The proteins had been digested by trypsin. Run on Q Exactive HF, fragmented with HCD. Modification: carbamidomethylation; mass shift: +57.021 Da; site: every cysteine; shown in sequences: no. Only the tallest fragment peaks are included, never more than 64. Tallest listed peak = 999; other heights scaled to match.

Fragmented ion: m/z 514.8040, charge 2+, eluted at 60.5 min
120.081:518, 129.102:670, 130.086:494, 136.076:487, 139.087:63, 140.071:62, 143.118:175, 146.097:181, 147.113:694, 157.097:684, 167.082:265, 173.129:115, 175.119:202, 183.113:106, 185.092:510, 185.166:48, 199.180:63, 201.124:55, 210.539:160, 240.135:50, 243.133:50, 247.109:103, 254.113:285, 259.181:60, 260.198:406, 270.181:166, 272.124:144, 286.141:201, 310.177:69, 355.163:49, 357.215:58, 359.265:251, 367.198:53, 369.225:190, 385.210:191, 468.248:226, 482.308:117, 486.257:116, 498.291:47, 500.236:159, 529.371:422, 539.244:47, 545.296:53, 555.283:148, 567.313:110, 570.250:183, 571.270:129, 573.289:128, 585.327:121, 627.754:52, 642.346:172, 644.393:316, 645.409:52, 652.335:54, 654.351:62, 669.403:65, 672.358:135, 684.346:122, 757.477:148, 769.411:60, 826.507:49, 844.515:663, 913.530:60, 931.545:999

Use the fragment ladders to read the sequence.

Converting the precursor at m/z 514.8040 (2+) to neutral mass gives 1027.593 Da.

y ions, from the C-terminus, starting at water plus a proton (19.018):
y1 147.113: +128.095 = K
y2 260.198: +113.085 = L/I
y3 359.265: +99.067 = V
y5 529.371: +170.106 = a gap that could be A + V, or G + L/I
y6 644.393: +115.022 = D
y7 757.477: +113.084 = L/I
y8 844.515: +87.038 = S
y9 931.545: +87.030 = S
Step from the final y ion to the whole peptide (MH+): 97.06 = P

Take a proton (1.007) as the start and read the b series from the N-terminus:
b2 185.092: +184.085 = a gap that could be P + S
b3 272.124: +87.032 = S
b4 385.210: +113.086 = L/I
b5 500.236: +115.026 = D
b(n) 769.411: +269.175 = a gap that could be L/I + R
From the end of the b ladder to the whole peptide (MH+, less water): 241.18 = a gap that could be K + L/I

Combined: PSSLD[170.106]VLK. These steps give only the mass of each gap. L = Leu or Ile.

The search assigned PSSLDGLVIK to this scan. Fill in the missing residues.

170.106 = GL (calculated 170.106)
Its calculated mass is 1027.591 Da, and the precursor gives 1027.593.

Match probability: 99%
Fragment annotation: 147.113 -> y1 +K, 260.198 -> y2 +I, 359.265 -> y3 +V, 529.371 -> y5 +GL, 644.393 -> y6 +D, 757.477 -> y7 +L, 844.515 -> y8 +S, 931.545 -> y9 +S, 185.092 -> b2 +PS, 272.124 -> b3 +S, 385.210 -> b4 +L, 500.236 -> b5 +D, 769.411 -> b8 +GLV, 129.102 -> y1-18, 130.086 -> y1-17, 826.507 -> y8-18, 913.530 -> y9-18, 167.082 -> b2-18, 254.113 -> b3-18, 367.198 -> b4-18, 539.244 -> b6-18, 652.335 -> b7-18, 157.097 -> a2, 357.215 -> a4, 173.129 -> internal SL-28, 183.113 -> internal SL-18, 201.124 -> internal SL, 270.181 -> internal GLV, 286.141 -> internal LDG